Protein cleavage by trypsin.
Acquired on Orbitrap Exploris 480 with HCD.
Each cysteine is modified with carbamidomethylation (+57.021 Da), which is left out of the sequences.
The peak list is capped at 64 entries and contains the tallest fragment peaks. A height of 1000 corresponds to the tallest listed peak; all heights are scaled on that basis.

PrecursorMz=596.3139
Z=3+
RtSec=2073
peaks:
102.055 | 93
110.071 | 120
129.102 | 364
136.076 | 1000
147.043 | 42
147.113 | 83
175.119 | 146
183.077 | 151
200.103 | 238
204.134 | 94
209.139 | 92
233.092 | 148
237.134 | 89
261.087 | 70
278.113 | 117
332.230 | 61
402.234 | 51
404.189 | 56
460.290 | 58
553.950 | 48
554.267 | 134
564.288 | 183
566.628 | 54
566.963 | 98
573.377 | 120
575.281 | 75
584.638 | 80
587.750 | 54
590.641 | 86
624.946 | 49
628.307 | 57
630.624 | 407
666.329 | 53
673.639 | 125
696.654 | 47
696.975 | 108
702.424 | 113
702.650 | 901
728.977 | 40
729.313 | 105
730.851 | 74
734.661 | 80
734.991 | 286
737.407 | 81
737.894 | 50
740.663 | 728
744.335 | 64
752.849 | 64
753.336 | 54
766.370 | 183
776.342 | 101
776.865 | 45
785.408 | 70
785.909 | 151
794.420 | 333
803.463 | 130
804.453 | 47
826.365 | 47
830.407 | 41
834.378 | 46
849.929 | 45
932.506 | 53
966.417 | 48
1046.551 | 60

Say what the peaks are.
| m/z | ion |
|---|---|
| 147.11 | y(1) +K |
| 204.13 | y(2) +G |
| 332.23 | y(3) +K |
| 460.29 | y(4) +Q |
| 573.38 | y(5) +L |
| 702.42 | y(6) +E |
| 803.46 | y(7) +T |
| 402.23 | y(7)++ |
| 932.51 | y(8) +E |
| 1046.55 | y(9) +N |
| 737.41 | y(13)++ |
| 794.42 | y(14)++ +N |
| 200.10 | b(2) +AQ |
| 628.31 | b(6) |
| 129.10 | y(1)-H2O |
| 785.41 | y(14)-H2O++ |
| 785.91 | y(14)-NH3++ |
| 849.93 | y(15)-NH3++ |
| 183.08 | b(2)-NH3 |
| 590.64 | p-NH3+++ |
| 102.06 | imm E |

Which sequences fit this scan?
AQNGKEINETELQKGK - high

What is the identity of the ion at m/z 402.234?
m/z 402.234 is due to y(7)++, that is, the last 7 residues (TELQKGK), charge 2+.

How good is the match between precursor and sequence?
The error is -1.2 ppm, given a calculated m/z of 596.3146.

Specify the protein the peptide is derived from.
Putative carbohydrate metabolism domain-containing protein (DWX27_18910, A0A3E4KZG6, Bacteroides intestinalis), residues 326 to 341.

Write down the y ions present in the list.
y1, y2, y3, y4, y5, y6, y7, y8, y9, y13 and y14.